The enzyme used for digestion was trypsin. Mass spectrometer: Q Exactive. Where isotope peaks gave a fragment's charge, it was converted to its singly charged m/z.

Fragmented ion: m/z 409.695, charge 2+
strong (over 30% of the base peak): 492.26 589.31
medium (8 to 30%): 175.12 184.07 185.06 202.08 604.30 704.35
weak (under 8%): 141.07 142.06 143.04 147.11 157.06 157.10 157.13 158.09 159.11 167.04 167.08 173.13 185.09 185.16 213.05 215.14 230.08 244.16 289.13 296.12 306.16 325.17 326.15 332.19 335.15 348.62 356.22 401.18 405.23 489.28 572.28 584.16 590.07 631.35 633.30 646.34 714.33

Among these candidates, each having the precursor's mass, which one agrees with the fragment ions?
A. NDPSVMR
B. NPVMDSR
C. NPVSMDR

A, peptide NDPSVMR. Matched b and y ions per candidate: 6 for A, 1 for B and 1 for C.

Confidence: 0.99
Marked peaks: [(157.10, "int(PS-CO)"), (158.09, "y1-NH3"), (167.08, "int(PS-H2O)"), (175.12, "y1"), (185.09, "int(PS)"), (202.08, "a2"), (213.05, "b2-NH3"), (230.08, "b2"), (289.13, "y2-NH3"), (306.16, "y2"), (401.18, "p-NH3 2+"), (405.23, "y3"), (492.26, "y4"), (572.28, "y5-NH3"), (589.31, "y5")]